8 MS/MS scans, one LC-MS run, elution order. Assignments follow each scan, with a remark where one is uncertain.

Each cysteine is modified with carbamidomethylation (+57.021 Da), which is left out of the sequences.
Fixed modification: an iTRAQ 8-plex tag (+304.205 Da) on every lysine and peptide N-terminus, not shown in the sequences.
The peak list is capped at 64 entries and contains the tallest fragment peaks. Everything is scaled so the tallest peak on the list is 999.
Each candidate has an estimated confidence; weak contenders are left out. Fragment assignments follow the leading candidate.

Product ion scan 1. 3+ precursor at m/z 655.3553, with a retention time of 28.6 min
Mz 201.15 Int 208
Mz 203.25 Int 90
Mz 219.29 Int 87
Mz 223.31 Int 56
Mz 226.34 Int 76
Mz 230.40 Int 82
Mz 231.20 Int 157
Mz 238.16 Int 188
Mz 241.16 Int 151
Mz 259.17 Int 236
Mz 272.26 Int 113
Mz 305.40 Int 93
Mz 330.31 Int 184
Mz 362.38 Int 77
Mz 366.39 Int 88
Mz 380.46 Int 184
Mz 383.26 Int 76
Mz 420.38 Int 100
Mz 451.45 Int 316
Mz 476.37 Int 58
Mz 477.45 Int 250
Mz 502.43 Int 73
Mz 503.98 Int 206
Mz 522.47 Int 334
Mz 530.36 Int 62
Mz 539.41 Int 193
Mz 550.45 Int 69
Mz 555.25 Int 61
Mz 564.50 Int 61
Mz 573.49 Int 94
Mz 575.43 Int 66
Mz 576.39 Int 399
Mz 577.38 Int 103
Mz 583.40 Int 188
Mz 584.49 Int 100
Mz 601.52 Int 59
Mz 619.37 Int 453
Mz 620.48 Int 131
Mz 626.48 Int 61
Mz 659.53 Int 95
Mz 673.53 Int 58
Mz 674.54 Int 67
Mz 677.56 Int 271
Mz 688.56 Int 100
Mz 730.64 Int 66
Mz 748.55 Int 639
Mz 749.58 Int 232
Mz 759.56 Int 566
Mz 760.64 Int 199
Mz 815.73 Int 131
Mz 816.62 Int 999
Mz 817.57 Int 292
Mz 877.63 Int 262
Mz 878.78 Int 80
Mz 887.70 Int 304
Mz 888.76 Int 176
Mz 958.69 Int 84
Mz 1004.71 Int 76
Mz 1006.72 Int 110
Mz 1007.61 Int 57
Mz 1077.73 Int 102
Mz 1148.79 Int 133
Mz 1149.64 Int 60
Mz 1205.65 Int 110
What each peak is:
816.62  y6
748.55  b5
759.56  y5
619.37  y3
576.39  b3
522.47  y2
451.45  y1
887.70  y7
817.57  y6 iso1
677.56  b4
877.63  b6
477.45  b2
749.58  b5 iso1
503.98  b7²⁺
760.64  y5 iso1
539.41  b8²⁺
380.46  y5²⁺
888.76  y7 iso1
1148.79  b9
620.48  y3 iso1
1006.72  b7
1205.65  b10
577.38  b3 iso1
1077.73  b8
688.56  y4
659.53  b4-H2O
958.69  y8
878.78  b6 iso1
362.38  b1
226.34  y1²⁺
730.64  b5-H2O
530.36  b8-H2O²⁺
1149.64  b9 iso1
601.52  y3-H2O
673.53  b12²⁺
1007.61  b7 iso1
Best match: GDVTAEEAAGAS[Dehydrated]PAK (90%)
Modifications: dehydration on S12
Error: -1.6 ppm
Bond coverage: 14 of 14
Source protein: MARCKS-related protein (Marcksl1, Q9EPH2)

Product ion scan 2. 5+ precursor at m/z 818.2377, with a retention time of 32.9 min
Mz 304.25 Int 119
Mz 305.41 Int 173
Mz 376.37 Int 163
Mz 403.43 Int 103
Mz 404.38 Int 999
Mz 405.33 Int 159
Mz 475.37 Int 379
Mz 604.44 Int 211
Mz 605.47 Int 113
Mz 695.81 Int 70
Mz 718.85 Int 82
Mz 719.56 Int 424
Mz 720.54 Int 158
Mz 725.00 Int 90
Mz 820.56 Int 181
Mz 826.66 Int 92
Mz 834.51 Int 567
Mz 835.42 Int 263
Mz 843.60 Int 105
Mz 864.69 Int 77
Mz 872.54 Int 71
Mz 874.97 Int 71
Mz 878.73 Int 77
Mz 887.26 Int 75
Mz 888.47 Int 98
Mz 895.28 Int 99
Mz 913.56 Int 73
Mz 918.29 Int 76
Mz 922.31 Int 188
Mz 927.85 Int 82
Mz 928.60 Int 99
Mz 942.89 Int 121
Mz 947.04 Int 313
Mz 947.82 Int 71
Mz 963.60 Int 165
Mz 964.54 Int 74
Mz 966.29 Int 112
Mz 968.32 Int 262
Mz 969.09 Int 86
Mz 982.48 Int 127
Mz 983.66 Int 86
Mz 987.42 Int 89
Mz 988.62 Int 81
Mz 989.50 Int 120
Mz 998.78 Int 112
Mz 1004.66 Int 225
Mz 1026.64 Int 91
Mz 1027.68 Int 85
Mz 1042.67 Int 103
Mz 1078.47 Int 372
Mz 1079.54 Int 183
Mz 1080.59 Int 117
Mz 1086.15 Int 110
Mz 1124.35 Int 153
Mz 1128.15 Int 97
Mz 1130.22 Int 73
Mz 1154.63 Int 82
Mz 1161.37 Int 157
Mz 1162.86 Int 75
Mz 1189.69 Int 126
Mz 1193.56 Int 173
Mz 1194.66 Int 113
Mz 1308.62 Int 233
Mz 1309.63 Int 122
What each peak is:
947.04  y5
982.48  b14²⁺
1189.69  b8-NH3
1042.67  y6-H2O
928.60  y5-H2O
Best match: EQGVRSMNNTDIQWSAILSWGYADNILRLK (35%) / none of these (65%)

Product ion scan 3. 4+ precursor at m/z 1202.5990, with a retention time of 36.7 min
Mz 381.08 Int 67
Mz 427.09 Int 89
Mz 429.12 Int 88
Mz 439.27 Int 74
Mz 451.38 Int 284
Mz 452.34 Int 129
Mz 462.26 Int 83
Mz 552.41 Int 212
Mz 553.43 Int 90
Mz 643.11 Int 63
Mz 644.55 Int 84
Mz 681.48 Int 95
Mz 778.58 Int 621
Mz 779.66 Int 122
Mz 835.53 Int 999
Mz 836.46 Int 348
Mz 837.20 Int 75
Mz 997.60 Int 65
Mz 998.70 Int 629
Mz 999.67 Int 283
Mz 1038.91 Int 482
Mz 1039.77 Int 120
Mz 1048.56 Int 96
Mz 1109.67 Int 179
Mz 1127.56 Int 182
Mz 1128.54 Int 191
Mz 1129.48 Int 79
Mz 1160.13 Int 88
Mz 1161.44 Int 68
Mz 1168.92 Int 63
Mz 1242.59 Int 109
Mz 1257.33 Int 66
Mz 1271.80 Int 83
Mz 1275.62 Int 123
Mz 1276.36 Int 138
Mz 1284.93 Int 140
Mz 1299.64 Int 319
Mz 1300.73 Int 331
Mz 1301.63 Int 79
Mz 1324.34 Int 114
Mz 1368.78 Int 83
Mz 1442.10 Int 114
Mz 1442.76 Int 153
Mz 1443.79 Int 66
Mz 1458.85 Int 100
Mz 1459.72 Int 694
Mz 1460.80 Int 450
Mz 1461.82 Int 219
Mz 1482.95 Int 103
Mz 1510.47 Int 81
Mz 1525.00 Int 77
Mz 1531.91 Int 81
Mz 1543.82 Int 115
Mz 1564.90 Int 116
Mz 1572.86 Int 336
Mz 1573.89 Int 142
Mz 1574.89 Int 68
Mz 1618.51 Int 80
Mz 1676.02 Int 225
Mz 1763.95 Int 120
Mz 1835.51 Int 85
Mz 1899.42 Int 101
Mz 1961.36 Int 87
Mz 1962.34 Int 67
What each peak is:
1572.86  y13-NH3
1442.76  y12
1573.89  y13-NH3 iso1
681.48  y5
1368.78  y11-NH3
1161.44  b7
1443.79  y12 iso1
Best match: ISFYMTNYGEEGTHVGSAAALERTDLVFGQYREAGVLMYR as its M+1 isotope (30%) / none of these (70%)

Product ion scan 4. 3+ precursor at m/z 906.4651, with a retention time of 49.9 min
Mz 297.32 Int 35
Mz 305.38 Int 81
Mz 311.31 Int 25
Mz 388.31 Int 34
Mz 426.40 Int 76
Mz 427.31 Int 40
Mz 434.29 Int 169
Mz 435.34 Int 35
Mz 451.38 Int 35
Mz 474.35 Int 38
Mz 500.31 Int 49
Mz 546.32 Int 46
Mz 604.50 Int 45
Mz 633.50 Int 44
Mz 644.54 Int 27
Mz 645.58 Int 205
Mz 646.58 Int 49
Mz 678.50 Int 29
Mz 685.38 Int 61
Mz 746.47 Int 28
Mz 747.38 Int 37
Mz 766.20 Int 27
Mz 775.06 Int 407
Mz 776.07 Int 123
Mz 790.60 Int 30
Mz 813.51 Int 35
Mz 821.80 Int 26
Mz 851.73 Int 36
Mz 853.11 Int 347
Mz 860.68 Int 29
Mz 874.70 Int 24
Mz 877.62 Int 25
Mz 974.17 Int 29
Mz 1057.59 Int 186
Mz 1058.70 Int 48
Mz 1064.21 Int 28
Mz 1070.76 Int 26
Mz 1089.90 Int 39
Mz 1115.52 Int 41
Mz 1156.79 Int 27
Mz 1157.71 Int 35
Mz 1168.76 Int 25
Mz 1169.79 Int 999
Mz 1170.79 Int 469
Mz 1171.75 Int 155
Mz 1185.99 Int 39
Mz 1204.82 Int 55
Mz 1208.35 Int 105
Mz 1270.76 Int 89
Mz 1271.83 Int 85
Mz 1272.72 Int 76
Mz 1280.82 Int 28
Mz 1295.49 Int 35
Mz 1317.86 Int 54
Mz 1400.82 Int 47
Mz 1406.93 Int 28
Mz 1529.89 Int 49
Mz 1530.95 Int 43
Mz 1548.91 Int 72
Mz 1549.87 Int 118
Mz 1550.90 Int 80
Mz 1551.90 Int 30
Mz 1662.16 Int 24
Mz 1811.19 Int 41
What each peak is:
1169.79  b9
1170.79  b9 iso1
775.06  y13²⁺
645.58  b4
1057.59  y8
1548.91  y13
646.58  b4 iso1
1058.70  y8 iso1
546.32  b3
813.51  b6
1156.79  y9
1070.76  b8
Best match: GAIVPAQEVPPPTVPMDYSW[Dioxidation]AR (20%) / GAIVPAQEVPPPTVPM[Dioxidation]DYSWAR (15%) / none of these (65%)
The doubt is over which residue is modified.

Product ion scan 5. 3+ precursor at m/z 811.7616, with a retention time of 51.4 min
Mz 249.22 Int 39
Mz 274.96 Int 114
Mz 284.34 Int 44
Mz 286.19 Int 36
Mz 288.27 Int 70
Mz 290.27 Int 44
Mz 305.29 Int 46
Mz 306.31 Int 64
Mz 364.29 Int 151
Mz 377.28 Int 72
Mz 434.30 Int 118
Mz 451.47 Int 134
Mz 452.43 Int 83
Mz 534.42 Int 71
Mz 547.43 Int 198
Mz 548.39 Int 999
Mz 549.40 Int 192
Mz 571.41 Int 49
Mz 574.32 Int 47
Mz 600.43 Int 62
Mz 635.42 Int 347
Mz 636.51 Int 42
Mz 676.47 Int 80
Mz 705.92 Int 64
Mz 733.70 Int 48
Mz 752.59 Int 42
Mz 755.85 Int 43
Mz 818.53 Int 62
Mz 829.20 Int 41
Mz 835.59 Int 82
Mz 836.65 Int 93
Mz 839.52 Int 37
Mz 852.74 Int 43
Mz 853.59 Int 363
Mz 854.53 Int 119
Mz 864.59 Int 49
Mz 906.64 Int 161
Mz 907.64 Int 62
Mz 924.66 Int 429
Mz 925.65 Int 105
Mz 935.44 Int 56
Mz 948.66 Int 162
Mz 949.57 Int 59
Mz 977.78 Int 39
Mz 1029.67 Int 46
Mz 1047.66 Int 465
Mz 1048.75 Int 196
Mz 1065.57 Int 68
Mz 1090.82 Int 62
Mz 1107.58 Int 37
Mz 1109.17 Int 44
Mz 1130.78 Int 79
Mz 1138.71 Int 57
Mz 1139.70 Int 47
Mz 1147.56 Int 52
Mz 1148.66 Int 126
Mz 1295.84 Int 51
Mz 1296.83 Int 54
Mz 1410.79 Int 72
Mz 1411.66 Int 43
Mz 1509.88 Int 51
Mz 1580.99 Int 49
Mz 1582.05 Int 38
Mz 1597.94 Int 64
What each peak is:
548.39  y2
1047.66  b7
924.66  y5
853.59  y4
635.42  y3
547.43  b2
1048.75  b7 iso1
549.40  y2 iso1
948.66  b6
906.64  y5-H2O
451.47  y1
1148.66  b8
854.53  y4 iso1
434.30  b1
274.96  y2²⁺
925.65  y5 iso1
836.65  y4-NH3
835.59  y4-H2O
676.47  b3
1410.79  b10
705.92  b10²⁺
949.57  b6 iso1
1138.71  y7
1295.84  b9
1509.88  b11
1580.99  b12
1139.70  y7 iso1
1029.67  b7-H2O
1411.66  b10 iso1
636.51  y3 iso1
1582.05  b12 iso1
Best match: EIEGSQVTFDVAW[Dioxidation]SPK (90%)
Modifications: dioxidation on W13
Error: -2.3 ppm
Bond coverage: 13 of 15
Source protein: Di-N-acetylchitobiase (Ctbs, Q01460)

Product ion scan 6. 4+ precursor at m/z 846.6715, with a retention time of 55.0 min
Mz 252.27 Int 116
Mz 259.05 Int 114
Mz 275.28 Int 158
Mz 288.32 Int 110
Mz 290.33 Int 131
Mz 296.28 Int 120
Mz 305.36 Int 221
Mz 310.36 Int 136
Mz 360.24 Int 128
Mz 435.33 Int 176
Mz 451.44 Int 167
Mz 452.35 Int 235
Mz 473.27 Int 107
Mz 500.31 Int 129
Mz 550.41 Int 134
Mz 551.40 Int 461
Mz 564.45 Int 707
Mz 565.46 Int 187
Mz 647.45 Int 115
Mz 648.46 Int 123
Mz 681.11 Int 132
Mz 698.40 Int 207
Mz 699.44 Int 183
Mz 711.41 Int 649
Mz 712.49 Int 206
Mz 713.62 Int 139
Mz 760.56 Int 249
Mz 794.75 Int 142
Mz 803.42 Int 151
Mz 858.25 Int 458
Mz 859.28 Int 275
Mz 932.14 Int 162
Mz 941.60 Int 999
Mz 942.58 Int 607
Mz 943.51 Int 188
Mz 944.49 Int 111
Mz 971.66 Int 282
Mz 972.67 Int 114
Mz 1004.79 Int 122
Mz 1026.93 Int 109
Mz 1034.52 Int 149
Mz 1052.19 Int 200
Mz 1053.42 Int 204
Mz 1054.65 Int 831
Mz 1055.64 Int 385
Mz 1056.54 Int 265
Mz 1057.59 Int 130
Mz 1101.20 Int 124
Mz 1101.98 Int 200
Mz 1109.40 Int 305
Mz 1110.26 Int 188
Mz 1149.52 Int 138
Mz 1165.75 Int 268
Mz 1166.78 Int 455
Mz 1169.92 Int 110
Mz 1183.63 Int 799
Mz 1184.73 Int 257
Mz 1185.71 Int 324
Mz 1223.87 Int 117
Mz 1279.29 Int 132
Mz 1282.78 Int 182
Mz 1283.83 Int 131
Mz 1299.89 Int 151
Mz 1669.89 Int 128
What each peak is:
941.60  b6
1054.65  b7
1183.63  y9
942.58  b6 iso1
551.40  b2
858.25  b10²⁺
1055.64  b7 iso1
1109.40  y15²⁺
971.66  y7
1165.75  y16²⁺
1184.73  y9 iso1
452.35  b1
698.40  b3
1282.78  b9
451.44  y3
1149.52  b15²⁺
1279.29  y19²⁺
1283.83  b9 iso1
1669.89  y13
1101.20  b14²⁺
972.67  y7 iso1
Best match: FVM[Oxidation]EGGLLDKPDNCPDMLFELM[Dioxidation]R (60%) / FVM[Oxidation]EGGLLDKPDNCPDM[Dioxidation]LFELMR (25%) / none of these (15%)
The doubt is over which residue is modified.
Source protein: Insulin-like growth factor 1 receptor (Igf1r, P24062)

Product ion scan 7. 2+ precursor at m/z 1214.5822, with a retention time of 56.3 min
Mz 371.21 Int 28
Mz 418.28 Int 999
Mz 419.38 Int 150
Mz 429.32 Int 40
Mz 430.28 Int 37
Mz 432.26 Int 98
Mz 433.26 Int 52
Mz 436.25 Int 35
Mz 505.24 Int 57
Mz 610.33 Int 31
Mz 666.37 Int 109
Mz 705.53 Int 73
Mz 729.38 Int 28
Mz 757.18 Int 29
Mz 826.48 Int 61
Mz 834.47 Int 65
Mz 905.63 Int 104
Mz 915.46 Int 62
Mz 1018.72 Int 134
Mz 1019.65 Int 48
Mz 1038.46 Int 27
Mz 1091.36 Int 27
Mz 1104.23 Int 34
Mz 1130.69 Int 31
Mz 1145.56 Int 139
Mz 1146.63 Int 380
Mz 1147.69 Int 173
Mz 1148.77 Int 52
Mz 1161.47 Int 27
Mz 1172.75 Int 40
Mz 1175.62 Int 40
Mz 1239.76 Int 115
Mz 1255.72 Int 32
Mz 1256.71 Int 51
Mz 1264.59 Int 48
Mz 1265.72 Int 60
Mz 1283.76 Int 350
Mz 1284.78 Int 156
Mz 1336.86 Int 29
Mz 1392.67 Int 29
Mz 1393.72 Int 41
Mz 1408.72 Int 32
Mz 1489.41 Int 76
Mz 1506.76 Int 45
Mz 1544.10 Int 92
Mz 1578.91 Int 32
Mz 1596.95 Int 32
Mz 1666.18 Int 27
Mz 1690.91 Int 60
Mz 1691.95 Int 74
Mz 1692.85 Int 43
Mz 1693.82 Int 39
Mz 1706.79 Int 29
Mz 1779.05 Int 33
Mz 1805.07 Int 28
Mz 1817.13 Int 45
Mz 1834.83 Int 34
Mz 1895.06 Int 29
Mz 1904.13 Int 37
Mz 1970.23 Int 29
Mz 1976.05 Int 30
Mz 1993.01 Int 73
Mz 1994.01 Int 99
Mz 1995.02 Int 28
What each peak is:
418.28  b1
1146.63  b8
1283.76  b9
1147.69  b8 iso1
1284.78  b9 iso1
419.38  b1 iso1
1145.56  y9
1018.72  b7
905.63  b6
1994.01  y17-NH3
1544.10  b11
1691.95  b12 iso1
1993.01  y17-H2O
705.53  b4
834.47  b5
1265.72  b9-H2O
1690.91  b12
505.24  b2
1019.65  b7 iso1
1264.59  y10-H2O
1506.76  y12-NH3
1393.72  y11-NH3
1834.83  y15-H2O
1255.72  a9
1392.67  y11-H2O
1706.79  y14-NH3
1995.02  y17-NH3 iso1
371.21  y3-H2O
Best match: ISAEEALQHPYFSDFCPP[Oxidation] (25%) / ISAEEALQHPYFSDFCP[Oxidation]P (10%) / none of these (65%)
The doubt is over which residue is modified.

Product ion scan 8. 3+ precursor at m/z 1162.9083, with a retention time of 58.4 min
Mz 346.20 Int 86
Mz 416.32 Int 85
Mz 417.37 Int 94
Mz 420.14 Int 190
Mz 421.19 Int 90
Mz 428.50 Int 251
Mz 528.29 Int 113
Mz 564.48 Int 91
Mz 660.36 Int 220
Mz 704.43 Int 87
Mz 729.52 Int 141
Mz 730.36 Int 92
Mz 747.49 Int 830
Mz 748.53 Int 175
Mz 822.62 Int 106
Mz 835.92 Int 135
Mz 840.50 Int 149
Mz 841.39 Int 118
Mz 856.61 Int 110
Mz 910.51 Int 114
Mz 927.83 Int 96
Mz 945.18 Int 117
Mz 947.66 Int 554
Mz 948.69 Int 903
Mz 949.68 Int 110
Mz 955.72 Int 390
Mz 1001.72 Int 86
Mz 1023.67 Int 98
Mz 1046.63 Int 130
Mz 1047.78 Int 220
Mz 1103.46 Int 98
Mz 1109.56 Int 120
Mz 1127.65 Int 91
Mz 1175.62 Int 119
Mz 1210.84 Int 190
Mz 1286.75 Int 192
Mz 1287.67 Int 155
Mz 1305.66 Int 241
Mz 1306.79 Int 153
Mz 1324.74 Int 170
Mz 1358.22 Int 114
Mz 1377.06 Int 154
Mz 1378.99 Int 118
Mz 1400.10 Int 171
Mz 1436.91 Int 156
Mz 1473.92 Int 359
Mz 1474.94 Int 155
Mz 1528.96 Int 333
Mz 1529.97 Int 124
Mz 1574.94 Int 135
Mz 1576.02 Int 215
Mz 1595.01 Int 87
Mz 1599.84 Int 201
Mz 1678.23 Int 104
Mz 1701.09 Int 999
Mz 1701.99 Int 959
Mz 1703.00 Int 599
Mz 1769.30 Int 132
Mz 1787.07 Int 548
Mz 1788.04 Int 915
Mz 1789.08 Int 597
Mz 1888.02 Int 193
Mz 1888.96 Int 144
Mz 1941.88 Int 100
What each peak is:
1701.09  b13
1701.99  b13 iso1
747.49  y7
947.66  y9
1787.07  y17
955.72  b6
1473.92  y14
1528.96  b11
660.36  y6
1599.84  b12
1888.02  y18
1286.75  b9
748.53  y7 iso1
1400.10  b10
1287.67  b9 iso1
1474.94  y14 iso1
1377.06  y13
1888.96  y18 iso1
729.52  y7-H2O
1574.94  y15
1046.63  y10
1529.97  b11 iso1
856.61  b5
Best match: MGM[Dioxidation]EAVM[Oxidation]ALLEATPDTPACVVSLSGNQSVR (55%) / M[Dioxidation]GMEAVM[Oxidation]ALLEATPDTPACVVSLSGNQSVR (30%) / none of these (15%)
The doubt is over which residue is modified.
Source protein: ATP-dependent 6-phosphofructokinase, liver type (Pfkl, P30835)

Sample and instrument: In terms of species, the sample is from Rattus rattus. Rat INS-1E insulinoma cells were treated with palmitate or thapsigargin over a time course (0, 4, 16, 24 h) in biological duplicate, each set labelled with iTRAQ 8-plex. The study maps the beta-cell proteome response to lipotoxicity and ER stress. Peptides were generated by digestion with trypsin. Fragment spectra were generated by CID and measured on LTQ Orbitrap Velos. The fragment scans are low resolution (about ±0.5 m/z).